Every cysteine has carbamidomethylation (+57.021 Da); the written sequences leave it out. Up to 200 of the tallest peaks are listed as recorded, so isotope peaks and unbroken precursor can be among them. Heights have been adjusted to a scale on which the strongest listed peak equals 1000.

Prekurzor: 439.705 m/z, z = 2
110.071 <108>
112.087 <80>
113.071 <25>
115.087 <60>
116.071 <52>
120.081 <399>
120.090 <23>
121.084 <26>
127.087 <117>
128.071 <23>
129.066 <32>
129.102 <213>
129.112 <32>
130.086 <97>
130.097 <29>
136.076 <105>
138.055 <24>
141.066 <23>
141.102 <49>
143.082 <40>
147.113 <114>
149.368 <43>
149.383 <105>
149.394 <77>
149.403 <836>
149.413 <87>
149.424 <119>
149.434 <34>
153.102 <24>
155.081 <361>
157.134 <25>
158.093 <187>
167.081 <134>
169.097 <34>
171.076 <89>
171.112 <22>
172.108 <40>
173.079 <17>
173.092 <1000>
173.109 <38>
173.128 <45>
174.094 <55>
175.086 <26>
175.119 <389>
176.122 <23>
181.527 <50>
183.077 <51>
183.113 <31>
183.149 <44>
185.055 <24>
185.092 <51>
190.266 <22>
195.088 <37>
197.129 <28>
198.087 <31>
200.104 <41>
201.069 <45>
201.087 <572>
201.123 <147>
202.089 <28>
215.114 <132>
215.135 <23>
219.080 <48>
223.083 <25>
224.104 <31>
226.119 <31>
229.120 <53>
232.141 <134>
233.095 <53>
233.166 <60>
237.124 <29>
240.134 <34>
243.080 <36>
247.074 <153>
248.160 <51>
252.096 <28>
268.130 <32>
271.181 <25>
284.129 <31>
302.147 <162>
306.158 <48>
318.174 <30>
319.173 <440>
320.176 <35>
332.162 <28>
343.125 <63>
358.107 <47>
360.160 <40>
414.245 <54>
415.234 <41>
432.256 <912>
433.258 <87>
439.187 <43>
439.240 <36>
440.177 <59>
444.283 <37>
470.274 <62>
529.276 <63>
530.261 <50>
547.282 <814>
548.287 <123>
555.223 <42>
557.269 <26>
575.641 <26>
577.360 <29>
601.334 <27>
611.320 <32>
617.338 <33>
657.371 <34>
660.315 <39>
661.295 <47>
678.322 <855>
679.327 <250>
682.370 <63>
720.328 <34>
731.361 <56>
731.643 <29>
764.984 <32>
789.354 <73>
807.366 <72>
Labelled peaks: 112.087 = imm R-NH3; 129.112 = imm R; 158.093 = y1-NH3; 173.092 = a2; 173.128 = int. LS-CO; 174.094 = a2 13C; 175.119 = y1; 176.122 = y1 13C; 183.077 = b2-H2O; 183.113 = int. LS-H2O; 201.087 = b2; 201.123 = int. LS; 202.089 = b2 13C; 215.114 = y2-NH3; 219.080 = int. MD-CO; 229.120 = int. DL; 232.141 = y2; 247.074 = int. MD; 302.147 = y3-NH3; 319.173 = y3; 320.176 = y3 13C; 360.160 = int. MDL; 414.245 = y4-H2O; 415.234 = y4-NH3; 432.256 = y4; 433.258 = y4 13C; 529.276 = y5-H2O; 530.261 = y5-NH3; 547.282 = y5; 548.287 = y5 13C; 660.315 = y6-H2O; 661.295 = y6-NH3; 678.322 = y6; 679.327 = y6 13C; 789.354 = y7-H2O; 807.366 = y7
Best candidate: AEMDLSGR
Confidence: 0.99
Chemical formula: C34H59N11O14S; Intensity explained: 57%; Backbone bonds with an ion: 7 of 7; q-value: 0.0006; Protein: Coagulation factor XIII A chain (F13a1, Q8BH61); Position in protein: 246-253; Protein's organism: Mus musculus; Residues whose order the peaks leave open: none

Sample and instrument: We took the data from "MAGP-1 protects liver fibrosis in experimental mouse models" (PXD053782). The specimen is from Mus musculus. Sample conditions: material: liver extracellular matrix scaffold; genotype: wild type (Mfap2+/+ littermate); treatment: carbon tetrachloride (CCl4) injection; time: 8 weeks of CCl4; extract: decellularized insoluble matrix, in-solution digest. For digestion, trypsin was used. Instrument = LTQ Orbitrap Elite; fragmentation = HCD.